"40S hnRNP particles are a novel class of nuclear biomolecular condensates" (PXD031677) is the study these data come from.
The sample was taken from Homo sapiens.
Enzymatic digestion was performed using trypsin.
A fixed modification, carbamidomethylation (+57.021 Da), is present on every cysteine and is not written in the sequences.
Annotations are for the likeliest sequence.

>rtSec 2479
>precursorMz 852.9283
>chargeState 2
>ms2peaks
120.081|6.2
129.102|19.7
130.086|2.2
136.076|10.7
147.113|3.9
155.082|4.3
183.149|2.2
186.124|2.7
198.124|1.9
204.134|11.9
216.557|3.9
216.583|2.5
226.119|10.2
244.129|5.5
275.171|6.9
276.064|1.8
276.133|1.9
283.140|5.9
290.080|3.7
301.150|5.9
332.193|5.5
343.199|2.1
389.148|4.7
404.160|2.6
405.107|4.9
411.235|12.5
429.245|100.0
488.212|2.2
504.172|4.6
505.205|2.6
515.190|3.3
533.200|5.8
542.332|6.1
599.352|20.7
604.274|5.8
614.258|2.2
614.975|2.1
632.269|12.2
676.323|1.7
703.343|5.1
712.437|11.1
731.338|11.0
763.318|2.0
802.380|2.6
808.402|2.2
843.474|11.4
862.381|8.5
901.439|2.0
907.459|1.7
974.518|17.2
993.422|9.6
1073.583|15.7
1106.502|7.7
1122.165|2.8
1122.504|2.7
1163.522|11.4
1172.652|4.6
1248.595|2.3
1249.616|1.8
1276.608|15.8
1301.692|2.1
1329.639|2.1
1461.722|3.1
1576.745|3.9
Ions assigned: 429.245: y5, 599.352: y7, 129.102: y1-H2O, 974.518: y10, 1276.608: b11, 1073.583: y11, 632.269: b5, 204.134: y2, 843.474: y9, 1163.522: b10, 712.437: y8, 731.338: b6, 226.119: b2-H2O, 993.422: b8, 862.381: b7, 1106.502: b9, 275.171: y3, 542.332: y6, 283.140: int PGAG, 533.200: b4, 604.274: a5, 244.129: b2, 332.193: y4, 703.343: a6, 405.107: int DCE, 389.148: int CEV, 1172.652: y12, 504.172: int DCEV, 155.082: int PG, 147.113: y1, 1576.745: y15, 290.080: int CE, 515.190: b4-H2O, 1461.722: y14, 186.124: y2-H2O, 505.205: a4, 404.160: b3, 130.086: y1-NH3, 488.212: b8-H2O^2, 614.258: b5-H2O, 1301.692: y13, 276.064: int DC
Best hit: KDCEVVMMIGLPGAGK
Confidence: 0.99
Mods: only the fixed ones
Chemical formula: C72H125N19O22S3
Theoretical neutral mass: 1703.8409 Da
Mass error: +0.7 ppm
Bond coverage: 15 of 15
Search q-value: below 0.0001
Protein's organism: Homo sapiens
Observed mass: 1703.842 Da
Stretches of unproven order: none